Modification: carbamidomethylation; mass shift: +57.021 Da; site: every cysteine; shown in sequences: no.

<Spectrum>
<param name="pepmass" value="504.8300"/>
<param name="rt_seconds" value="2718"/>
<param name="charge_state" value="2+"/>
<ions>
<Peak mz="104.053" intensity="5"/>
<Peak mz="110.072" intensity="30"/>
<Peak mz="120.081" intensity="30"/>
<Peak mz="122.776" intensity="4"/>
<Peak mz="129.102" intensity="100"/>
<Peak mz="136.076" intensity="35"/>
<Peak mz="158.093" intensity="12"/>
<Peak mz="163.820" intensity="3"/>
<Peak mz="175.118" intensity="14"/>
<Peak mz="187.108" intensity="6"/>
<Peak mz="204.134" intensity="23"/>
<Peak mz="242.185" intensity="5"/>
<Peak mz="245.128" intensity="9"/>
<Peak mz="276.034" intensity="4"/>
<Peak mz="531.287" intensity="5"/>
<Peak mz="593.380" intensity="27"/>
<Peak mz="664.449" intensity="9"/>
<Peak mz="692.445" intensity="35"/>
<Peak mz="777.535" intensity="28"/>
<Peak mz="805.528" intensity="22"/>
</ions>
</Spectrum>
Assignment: (+42.01)-LRPIAVIKG
ID confidence: doubtful, 35%
Neutral mass: 1007.645 Da
Ion assignments: 187.108 is y2-NH3, 204.134 is y2, 593.380 is b5, 664.449 is a6, 692.445 is b6, 777.535 is a7, 805.528 is b7

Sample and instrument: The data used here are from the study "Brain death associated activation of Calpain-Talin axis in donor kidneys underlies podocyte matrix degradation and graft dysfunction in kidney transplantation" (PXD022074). The sample under study is from Homo sapiens. The sample: run type: fraction series; material: kidney cortex biopsy, pooled; fraction: gel slice 13. Proteolysis: trypsin. Acquisition was done on Q Exactive HF.